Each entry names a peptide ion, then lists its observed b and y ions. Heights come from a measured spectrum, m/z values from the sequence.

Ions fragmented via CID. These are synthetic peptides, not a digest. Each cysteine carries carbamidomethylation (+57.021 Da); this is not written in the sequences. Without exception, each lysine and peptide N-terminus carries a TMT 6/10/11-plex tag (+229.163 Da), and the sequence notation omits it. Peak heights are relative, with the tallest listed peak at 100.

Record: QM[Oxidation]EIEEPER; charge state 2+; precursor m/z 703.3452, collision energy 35
304.162 1 y2+
330.153 9 y5++
358.229 24 b1+
401.214 100 y3+
505.264 5 b2+
530.257 77 y4+
634.307 20 b3+
659.299 12 y5+
747.391 12 b4+
772.384 36 y6+
876.433 57 b5+
901.426 9 y7+
1005.476 86 b6+
1048.462 9 y8+
1102.529 1 b7+
1231.571 27 b8+

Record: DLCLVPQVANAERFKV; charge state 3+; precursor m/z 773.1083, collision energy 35
345.197 27 b1+
389.760 21 y4++
454.282 1 y5++
458.281 12 b2+
475.344 9 y2+
489.800 2 y6++
546.822 2 y7++
582.340 6 y8++
618.312 32 b3+
622.413 15 y3+
631.875 6 y9++
695.904 6 y10++
731.396 57 b4+
744.430 78 y11++
778.514 5 y4+
793.964 17 y12++
830.464 100 b5+
848.456 7 b13++
850.506 13 y13++
907.556 4 y5+
921.990 5 b14++
930.522 39 y14++
978.593 6 y6+
987.064 51 y15++
1055.576 6 b7+
1092.636 7 y7+
1154.644 3 b8+
1163.673 13 y8+
1225.681 3 b9+
1262.742 4 y9+
1390.800 3 y10+
1487.853 31 y11+
1539.804 4 b12+
1586.922 2 y12+

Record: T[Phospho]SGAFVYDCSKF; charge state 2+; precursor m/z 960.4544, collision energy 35
411.184 15 b1+
498.216 3 b2+
523.344 8 y2+
524.752 2 y6++
555.238 6 b3+
610.376 9 y3+
626.275 16 b4+
683.339 1 y9++
711.850 2 y10++
755.366 4 y11++
770.407 100 y4+
773.343 23 b5+
872.412 26 b6+
877.915 20 b11++
885.434 30 y5+
1035.475 12 b7+
1048.497 53 y6+
1147.566 31 y7+
1150.502 55 b8+
1294.634 31 y8+
1310.533 3 b9+
1365.671 10 y9+
1422.693 17 y10+
1509.724 42 y11+

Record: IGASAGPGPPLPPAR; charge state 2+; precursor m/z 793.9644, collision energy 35
343.254 28 b1+
400.276 18 b2+
440.262 40 y4+
471.313 19 b3+
553.346 3 y5+
558.345 27 b4+
622.841 1 y14++
629.382 31 b5+
650.398 5 y6+
686.403 45 b6+
747.451 27 y7+
804.473 5 y8+
840.478 28 b8+
901.525 47 y9+
937.530 4 b9+
958.547 54 y10+
1029.584 30 y11+
1034.583 2 b10+
1116.616 41 y12+
1147.667 72 b11+
1187.653 15 y13+
1244.720 100 b12+
1412.810 7 b14+

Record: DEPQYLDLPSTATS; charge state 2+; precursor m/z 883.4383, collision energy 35
474.240 3 b2+
563.267 45 y6+
571.292 1 b3+
676.351 14 y7+
699.351 5 b4+
791.378 11 y8+
862.414 10 b5+
904.462 5 y9+
975.498 22 b6+
1067.526 2 y10+
1090.525 21 b7+
1203.609 100 b8+
1292.637 2 y12+
1387.694 2 b10+
1488.742 2 b11+

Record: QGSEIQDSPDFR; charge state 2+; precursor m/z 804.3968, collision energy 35
322.187 60 y2+
358.229 4 b1+
415.250 1 b2+
437.214 2 y3+
502.282 2 b3+
534.267 3 y4+
621.299 81 y5+
631.325 10 b4+
736.326 2 y6+
744.409 7 b5+
864.385 2 y7+
872.468 6 b6+
977.469 5 y8+
987.494 100 b7+
1074.526 10 b8+
1106.511 1 y9+
1193.543 1 y10+
1250.565 7 y11+
1286.606 60 b10+
1433.675 2 b11+

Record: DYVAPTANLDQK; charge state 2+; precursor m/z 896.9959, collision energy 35
345.197 24 b1+
376.276 8 y1+
504.334 69 y2+
508.260 42 b2+
509.790 7 y7++
558.317 2 y8++
607.329 71 b3+
619.361 9 y3+
678.366 98 b4+
732.445 7 y4+
775.419 2 b5+
846.488 11 y5+
876.466 6 b6+
917.525 7 y6+
947.504 8 b7+
1018.573 5 y7+
1061.547 6 b8+
1115.626 100 y8+
1174.631 6 b9+
1186.663 52 y9+
1285.731 13 y10+
1289.657 55 b10+
1417.716 4 b11+
1448.795 14 y11+

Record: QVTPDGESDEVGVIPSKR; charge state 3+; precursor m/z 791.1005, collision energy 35
358.229 13 b1+
358.734 7 y4++
415.276 4 y5++
457.297 12 b2+
464.811 1 y6++
493.321 8 y7++
532.377 2 y2+
542.856 26 y8++
558.345 31 b3+
607.377 46 y9++
619.409 3 y3+
655.398 4 b4+
664.890 1 y10++
708.406 13 y11++
716.462 28 y4+
770.425 100 b5+
772.928 8 y12++
801.438 32 y13++
827.446 2 b6+
829.546 11 y5+
858.952 3 y14++
907.478 24 y15++
928.614 6 y6+
956.489 9 b7+
985.636 12 y7+
1007.536 6 y17++
1043.521 2 b8+
1084.704 4 y8+
1099.091 10 b17++
1158.548 10 b9+
1213.747 1 y9+
1287.590 6 b10+
1386.659 2 b11+
1443.680 2 b12+
1544.848 1 y12+
1655.833 1 b14+

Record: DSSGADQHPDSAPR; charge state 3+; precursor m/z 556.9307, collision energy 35
175.119 9 y1+
215.624 1 y4++
272.172 3 y2+
273.138 1 y5++
321.664 9 y6++
343.209 9 y3+
345.197 3 b1+
390.193 7 y7++
430.241 26 y4+
432.229 5 b2+
454.223 9 y8++
511.736 11 y9++
514.236 45 b8++
519.261 21 b3+
545.268 25 y5+
547.255 44 y10++
575.765 4 y11++
576.283 4 b4+
619.281 3 y12++
620.276 15 b10++
642.321 100 y6+
647.320 8 b5+
662.797 5 y13++
663.792 11 b11++
699.310 4 b12++
747.837 27 b13++
762.347 50 b6+
779.379 6 y7+
890.405 34 b7+
1027.464 3 b8+

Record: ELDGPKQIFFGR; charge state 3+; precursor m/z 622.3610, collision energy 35
359.213 4 b1+
472.297 2 b2+
526.277 2 y4+
549.832 3 b6++
587.324 73 b3+
611.369 1 y8++
613.861 5 b7++
639.361 100 y5+
644.345 2 b4+
670.403 9 b8++
697.393 3 y10++
743.937 10 b9++
753.935 5 y11++
767.420 2 y6+
817.471 4 b10++
845.982 8 b11++
1124.678 1 y7+

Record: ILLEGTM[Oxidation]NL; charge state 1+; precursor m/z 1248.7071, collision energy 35
456.338 20 b2+
569.422 44 b3+
680.292 3 y6+
698.465 100 b4+
755.486 28 b5+
793.376 6 y7+
856.534 60 b6+
906.460 12 y8+
1003.570 30 b7+
1117.612 44 b8+

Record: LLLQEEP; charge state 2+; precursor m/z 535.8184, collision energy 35
245.113 3 y2+
374.156 3 y3+
456.338 4 b2+
502.214 3 y4+
569.422 13 b3+
697.481 27 b4+
826.524 20 b5+
955.566 100 b6+